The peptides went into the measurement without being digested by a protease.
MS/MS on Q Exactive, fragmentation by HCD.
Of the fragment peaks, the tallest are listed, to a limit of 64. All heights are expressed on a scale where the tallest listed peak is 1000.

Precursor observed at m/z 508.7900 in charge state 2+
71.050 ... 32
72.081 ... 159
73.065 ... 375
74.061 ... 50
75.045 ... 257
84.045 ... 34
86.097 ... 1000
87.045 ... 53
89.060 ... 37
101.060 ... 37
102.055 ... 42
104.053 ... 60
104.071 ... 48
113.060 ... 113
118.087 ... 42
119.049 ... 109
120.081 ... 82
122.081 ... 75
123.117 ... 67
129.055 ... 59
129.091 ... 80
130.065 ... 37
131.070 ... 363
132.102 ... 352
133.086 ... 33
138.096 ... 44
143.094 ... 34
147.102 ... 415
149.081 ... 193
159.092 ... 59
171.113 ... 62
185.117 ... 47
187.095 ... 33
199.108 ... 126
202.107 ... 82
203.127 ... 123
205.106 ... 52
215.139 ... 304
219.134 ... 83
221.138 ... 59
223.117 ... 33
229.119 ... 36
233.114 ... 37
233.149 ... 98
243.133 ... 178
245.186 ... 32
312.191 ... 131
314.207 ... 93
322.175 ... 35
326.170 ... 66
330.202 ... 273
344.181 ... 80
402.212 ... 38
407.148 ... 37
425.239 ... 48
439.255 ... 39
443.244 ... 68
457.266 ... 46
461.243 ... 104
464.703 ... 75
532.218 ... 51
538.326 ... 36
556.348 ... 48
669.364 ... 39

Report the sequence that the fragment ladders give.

The precursor has m/z 508.7900 and charge 2+, which gives a neutral mass of 1015.565 Da.

y series | from C-terminus | start H2O + H+ (19.018):
y1 132.102: +113.084 = L/I
y2 233.149: +101.047 = T
y3 330.202: +97.053 = P
y4 461.243: +131.041 = M
Last y ion to whole peptide (MH+): 555.33 = a gap that this step does not resolve

b series, reading in from the N-terminus, initial value a proton (1.007):
b2 243.133: +242.126 = a gap that may be E + L/I, or K + N (this step gives no order)
b3 344.181: +101.048 = T
b4 457.266: +113.085 = L/I

b 457.266 plus y 461.243 differs from the neutral mass plus two protons by 99.07 = V

That gives [242.126]TLVMPTL; these steps do not settle the rest. I and L are not distinguished.

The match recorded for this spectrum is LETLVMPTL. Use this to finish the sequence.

242.126: LE, 242.127 by calculation
Calculated mass 1015.562 Da; observed 1015.565 Da.

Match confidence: 0.99
Interpreted peaks: 86.097 Imm-L/I, 132.102 y1, 215.139 a2, 330.202 y3, 243.133 b2, 72.081 Imm-V, 312.191 y3-H2O, 199.108 int. PT, 461.243 y4, 233.149 y2, 314.207 int. TLV, 344.181 b3, 326.170 b3-H2O, 171.113 int. PT-CO, 104.053 Imm-M, 74.061 Imm-T, 457.266 b4, 102.055 Imm-E, 439.255 b4-H2O, 669.364 b6-H2O, 538.326 b5-H2O, 84.045 Imm-E-H2O